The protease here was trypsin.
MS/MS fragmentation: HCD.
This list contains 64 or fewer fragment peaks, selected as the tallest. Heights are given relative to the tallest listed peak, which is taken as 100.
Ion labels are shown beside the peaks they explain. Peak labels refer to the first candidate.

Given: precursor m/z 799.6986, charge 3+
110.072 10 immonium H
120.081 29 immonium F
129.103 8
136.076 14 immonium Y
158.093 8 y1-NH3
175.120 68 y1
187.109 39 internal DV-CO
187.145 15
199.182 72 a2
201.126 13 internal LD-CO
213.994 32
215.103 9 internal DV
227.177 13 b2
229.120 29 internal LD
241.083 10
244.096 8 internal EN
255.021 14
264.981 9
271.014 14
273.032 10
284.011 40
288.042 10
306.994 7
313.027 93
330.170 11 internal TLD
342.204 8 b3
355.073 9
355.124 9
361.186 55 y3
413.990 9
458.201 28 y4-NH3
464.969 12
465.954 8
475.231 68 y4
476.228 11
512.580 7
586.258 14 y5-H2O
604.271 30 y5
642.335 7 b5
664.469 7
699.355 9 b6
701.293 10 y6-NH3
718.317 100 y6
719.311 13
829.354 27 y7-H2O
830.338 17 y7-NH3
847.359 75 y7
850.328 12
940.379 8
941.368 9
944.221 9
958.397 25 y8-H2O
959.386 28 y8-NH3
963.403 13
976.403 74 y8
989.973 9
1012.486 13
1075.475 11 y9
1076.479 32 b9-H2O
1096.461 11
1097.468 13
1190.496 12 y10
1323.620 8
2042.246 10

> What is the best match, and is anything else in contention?
LLDYHGM[+15.9949]FTLDVEENENGER [very high]

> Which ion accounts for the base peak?
m/z 718.317: y6, the last 6 residues (NENGER), charge 1+.

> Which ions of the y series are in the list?
y1, y3, y4, y5, y6, y7, y8, y9 and y10.

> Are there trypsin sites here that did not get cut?
No.

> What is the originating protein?
Protocadherin-20 (PCDH20, Q8N6Y1), residues 249 to 268.